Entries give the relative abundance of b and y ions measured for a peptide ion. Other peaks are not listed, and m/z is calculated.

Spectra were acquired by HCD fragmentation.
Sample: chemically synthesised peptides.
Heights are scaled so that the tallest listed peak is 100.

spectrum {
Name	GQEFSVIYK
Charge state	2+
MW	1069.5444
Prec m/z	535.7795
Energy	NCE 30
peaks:
	885.47 (100) = y7+
	186.09 (93) = b2+
	310.18 (86) = y2+
	756.43 (62) = y6+
	609.36 (51) = y5+
	423.26 (50) = y3+
	147.11 (33) = y1+
	315.13 (20) = b3+
	522.33 (15) = y4+
	378.72 (1) = y6++
}

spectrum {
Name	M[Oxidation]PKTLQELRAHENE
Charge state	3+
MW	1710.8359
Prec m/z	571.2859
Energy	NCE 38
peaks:
	661.36 (100) = b11++
	148.06 (71) = y1+
	725.88 (34) = b12++
	262.10 (33) = y2+
	592.83 (33) = b10++
	557.31 (30) = b9++
	734.38 (26) = y12++
	997.47 (21) = y8+
	1125.53 (17) = y9+
	373.19 (16) = b3+
	868.43 (16) = y7+
	755.34 (13) = y6+
	434.72 (12) = y7++
	474.24 (12) = b4+
	782.90 (12) = b13++
	587.32 (11) = b5+
	619.81 (10) = y10++
	1339.66 (10) = y11+
	528.20 (7) = y4+
	844.42 (7) = b7+
	358.19 (6) = b6++
	563.27 (6) = y9++
	1238.61 (6) = y10+
	422.72 (5) = b7++
}

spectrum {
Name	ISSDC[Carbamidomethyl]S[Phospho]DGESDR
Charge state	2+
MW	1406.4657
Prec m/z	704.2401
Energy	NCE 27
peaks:
	647.70 (100) = y11++
	604.18 (99) = y10++
	1207.36 (84) = y10+
	201.12 (72) = b2+
	1294.39 (64) = y11+
	563.24 (48) = y5+
	377.18 (45) = y3+
	845.27 (42) = y7+
	1120.32 (33) = y9+
	1005.30 (32) = y8+
	403.18 (30) = b4+
	678.27 (29) = y6+
	503.15 (25) = y8++
	175.12 (18) = y1+
	560.67 (16) = y9++
	290.15 (8) = y2+
	506.22 (7) = y4+
	288.16 (4) = b3+
	1031.30 (4) = b9+
	1233.36 (4) = b11+
}

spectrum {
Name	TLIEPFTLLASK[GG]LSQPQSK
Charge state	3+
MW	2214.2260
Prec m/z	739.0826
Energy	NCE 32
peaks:
	215.14 (100) = b2+
	459.26 (99) = y4+
	879.99 (53) = y15++
	1187.64 (48) = y10+
	1300.72 (39) = y11+
	1116.60 (38) = y9+
	674.35 (36) = y6+
	787.43 (28) = y7+
	328.22 (15) = b3+
	1029.57 (13) = y8+
	587.31 (10) = y5+
	944.51 (10) = y16++
	1001.05 (10) = y17++
	234.14 (9) = y2+
	1413.81 (9) = y12+
	701.39 (8) = b6+
	457.27 (6) = b4+
	147.11 (5) = y1+
	558.80 (3) = y9++
	757.93 (3) = y13++
	802.43 (3) = b7+
}

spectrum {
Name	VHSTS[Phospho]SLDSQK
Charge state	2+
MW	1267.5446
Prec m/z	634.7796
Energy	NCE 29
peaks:
	237.13 (100) = b2+
	1032.42 (67) = y9+
	585.25 (65) = y10++
	362.20 (26) = y3+
	677.35 (17) = y6+
	147.11 (14) = y1+
	324.17 (14) = b3+
	477.23 (9) = y4+
	907.36 (8) = b8+
	844.34 (6) = y7+
	425.21 (5) = b4+
	1122.45 (5) = b10+
}

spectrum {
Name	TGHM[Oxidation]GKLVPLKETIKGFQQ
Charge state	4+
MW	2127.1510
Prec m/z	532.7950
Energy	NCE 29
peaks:
	147.08 (100) = y1+
	420.72 (92) = b8++
	644.87 (65) = y11++
	840.44 (40) = b8+
	525.79 (36) = b10++
	371.19 (28) = b7++
	607.32 (26) = y5+
	821.45 (24) = y7+
	661.37 (20) = b18+++
	676.38 (20) = y18+++
	741.37 (20) = b7+
	296.14 (17) = b3+
	436.58 (17) = b12+++
	657.37 (16) = y17+++
	950.49 (15) = y8+
	720.40 (14) = y6+
	589.84 (13) = b11++
	694.40 (13) = y12++
	314.65 (12) = b6++
	469.25 (12) = b9++
	159.08 (11) = b2+
	618.68 (10) = b17+++
	761.43 (10) = b14++
	470.26 (9) = b13+++
	539.80 (9) = y9++
	704.88 (9) = b13++
	443.17 (8) = b4+
	275.14 (5) = y2+
	500.19 (5) = b5+
	507.95 (5) = b14+++
	1050.58 (5) = b10+
	1078.59 (5) = y9+
	550.65 (4) = b15+++
	569.66 (4) = b16+++
	750.94 (4) = y13++
	479.22 (3) = y4+
	825.47 (3) = b15++
	313.17 (2) = b9+++
	393.56 (2) = b11+++
	475.75 (2) = y8++
}

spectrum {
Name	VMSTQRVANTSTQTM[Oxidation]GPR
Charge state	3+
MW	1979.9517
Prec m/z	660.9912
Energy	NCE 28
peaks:
	875.93 (100) = y16++
	941.45 (18) = y17++
	231.12 (17) = b2+
	806.38 (14) = y7+
	577.28 (10) = y5+
	705.33 (9) = y6+
	893.41 (9) = y8+
	832.41 (8) = y15++
	873.46 (5) = b8+
	329.19 (4) = y3+
	544.78 (4) = b10++
	781.89 (4) = y14++
	987.50 (4) = b9+
	318.15 (3) = b3+
	476.23 (3) = y4+
	717.86 (3) = y13++
	994.46 (3) = y9+
	1108.51 (3) = y10+
	403.69 (2) = y7++
	494.26 (2) = b9++
	703.36 (2) = b6+
	802.42 (2) = b7+
	1088.55 (2) = b10+
	1175.58 (2) = b11+
	353.17 (1) = y6++
	401.72 (1) = b7++
	497.73 (1) = y9++
}

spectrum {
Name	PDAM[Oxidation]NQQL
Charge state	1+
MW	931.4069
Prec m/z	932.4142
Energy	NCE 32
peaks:
	431.16 (100) = b4+
	545.20 (59) = b5+
	673.26 (51) = b6+
	284.12 (50) = b3+
	801.32 (26) = b7+
	213.09 (16) = b2+
	502.26 (12) = y4+
}